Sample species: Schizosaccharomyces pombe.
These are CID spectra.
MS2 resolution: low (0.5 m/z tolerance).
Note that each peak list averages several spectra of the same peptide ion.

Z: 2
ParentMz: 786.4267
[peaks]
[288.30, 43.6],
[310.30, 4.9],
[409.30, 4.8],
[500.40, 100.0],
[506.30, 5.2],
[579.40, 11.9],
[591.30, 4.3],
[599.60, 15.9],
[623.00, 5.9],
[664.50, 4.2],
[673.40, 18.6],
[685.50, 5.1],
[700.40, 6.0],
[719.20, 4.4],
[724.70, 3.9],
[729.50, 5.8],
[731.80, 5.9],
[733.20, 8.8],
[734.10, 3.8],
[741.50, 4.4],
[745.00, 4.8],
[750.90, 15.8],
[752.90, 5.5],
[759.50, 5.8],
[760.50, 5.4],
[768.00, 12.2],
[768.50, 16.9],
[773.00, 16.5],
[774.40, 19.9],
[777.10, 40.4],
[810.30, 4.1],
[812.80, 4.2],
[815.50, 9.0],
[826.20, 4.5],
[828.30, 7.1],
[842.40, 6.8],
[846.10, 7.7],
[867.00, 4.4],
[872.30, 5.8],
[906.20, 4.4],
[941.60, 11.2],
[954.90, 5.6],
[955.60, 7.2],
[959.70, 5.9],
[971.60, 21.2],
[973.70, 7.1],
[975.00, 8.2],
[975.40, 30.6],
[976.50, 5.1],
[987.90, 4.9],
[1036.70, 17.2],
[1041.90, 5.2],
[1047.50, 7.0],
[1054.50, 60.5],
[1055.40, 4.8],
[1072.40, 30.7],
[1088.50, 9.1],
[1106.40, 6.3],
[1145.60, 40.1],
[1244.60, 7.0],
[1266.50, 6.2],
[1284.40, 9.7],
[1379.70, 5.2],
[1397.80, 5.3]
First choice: LLTVGIC(cam)DTVPDIR - firm
Modified residues: carbamidomethylation on C7 | Molecular formula: C68H118N18O22S | Monoisotopic mass: 1570.8389 Da | Matched intensity: 63% | Backbone bonds with an ion: 11 of 13 | Source protein: Serine/threonine-protein kinase tor2 (tor2, Q9Y7K2)
Interpreted peaks: y4 at 500.40; b10-H2O at 1054.50; y2 at 288.30; parent-H2O++ at 777.10; y10 at 1145.60; b10 at 1072.40; y8 at 975.40; y12++ at 673.40; y5 at 599.60; b6-H2O at 579.40; b12 at 1284.40; y9 at 1088.50; y7 at 815.50; b9-H2O at 955.60; b9 at 973.70; y11 at 1244.60; b12-H2O at 1266.50; y6 at 700.40; y11++ at 623.00; b8 at 872.30; a7 at 729.50; b13 at 1397.80; b13-H2O at 1379.70; y8 isotope at 976.50; b3-H2O at 310.30; b4-H2O at 409.30; b10-H2O isotope at 1055.40